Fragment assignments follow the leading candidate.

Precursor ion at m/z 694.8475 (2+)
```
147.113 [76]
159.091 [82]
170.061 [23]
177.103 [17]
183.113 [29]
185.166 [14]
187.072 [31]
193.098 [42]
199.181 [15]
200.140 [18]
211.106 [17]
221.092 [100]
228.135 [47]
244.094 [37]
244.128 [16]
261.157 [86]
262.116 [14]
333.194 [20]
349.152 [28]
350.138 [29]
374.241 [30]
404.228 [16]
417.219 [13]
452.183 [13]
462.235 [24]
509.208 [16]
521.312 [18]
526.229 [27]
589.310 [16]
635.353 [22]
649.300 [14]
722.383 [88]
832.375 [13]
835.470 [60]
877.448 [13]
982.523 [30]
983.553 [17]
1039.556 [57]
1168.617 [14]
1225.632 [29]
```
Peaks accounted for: {"y1 +K": 147.113, "y2 +N": 261.157, "y3 +I": 374.241, "y4 +F": 521.312, "y5 +N": 635.353, "y6 +S": 722.383, "y7 +L": 835.470, "y8 +F": 982.523, "y9 +G": 1039.556, "y10 +E": 1168.617, "y11 +G": 1225.632, "b2 +YG": 221.092, "b3 +E": 350.138, "y2-NH3": 244.128, "b6-H2O": 649.300, "a2": 193.098, "internal-GE": 187.072, "internal-IN-CO": 200.140, "internal-IN": 228.135, "internal-GEG": 244.094, "internal-SNF": 349.152, "internal-FLSN": 462.235}
Sequences that fit:
#1 YGEGFLSNFINK | 99%
Modified residues: none
Precursor mass error: +2.3 ppm
Intensity explained: 71%
Backbone bonds with an ion: 11 of 11
Observed mass: 1387.680 Da
Residues whose order the peaks leave open: none

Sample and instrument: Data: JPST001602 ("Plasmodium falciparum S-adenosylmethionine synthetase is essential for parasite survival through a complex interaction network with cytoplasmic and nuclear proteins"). Experimental condition: organism: Plasmodium falciparum; strain: NF54; extract: streptavidin pull-down of biotinylated proteins; method: nanoLC-MS/MS Orbitrap Exploris 480 DDA positive mode. The proteins had been digested by trypsin. Fragmentation method: HCD.